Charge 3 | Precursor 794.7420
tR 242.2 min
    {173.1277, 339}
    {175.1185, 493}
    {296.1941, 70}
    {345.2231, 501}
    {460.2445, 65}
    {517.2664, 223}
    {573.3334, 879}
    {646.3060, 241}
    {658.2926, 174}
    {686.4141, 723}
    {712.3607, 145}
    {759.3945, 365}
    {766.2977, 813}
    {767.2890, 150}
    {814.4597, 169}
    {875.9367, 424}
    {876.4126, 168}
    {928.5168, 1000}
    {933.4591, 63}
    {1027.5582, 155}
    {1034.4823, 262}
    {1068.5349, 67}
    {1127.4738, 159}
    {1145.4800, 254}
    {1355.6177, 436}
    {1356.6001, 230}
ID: MFELHPDSSTPLVNQIIDGLR
ID confidence: 90%
Mods: none; Elemental formula: C105H168N28O33S; Share of listed intensity explained: 57%; Bond coverage: 10 of 20; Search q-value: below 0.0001; Species: Pseudomonas putida; Precursor neutral mass: 2381.204 Da; Order taken from the database: M1-H5, P6-T10, P11-L12, G19-L20
Peak identities: 175.1185 = y_1; 345.2231 = y_3; 460.2445 = y_4; 573.3334 = y_5; 686.4141 = y_6; 814.4597 = y_7; 928.5168 = y_8; 658.2926 = b_5; 1145.4800 = b_10; 1355.6177 = b_12; 1127.4738 = b_10-H2O

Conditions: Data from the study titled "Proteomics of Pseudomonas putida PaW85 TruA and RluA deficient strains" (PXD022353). Taxonomy: Pseudomonas putida KT2440. Experimental condition: strain: PaW85 (KT2440 isogenic); material: whole cells; genotype: truA deletion; medium: M9 glucose + casamino acids; time: mid-log phase. For digestion, trypsin was used. Instrument | LTQ Orbitrap XL.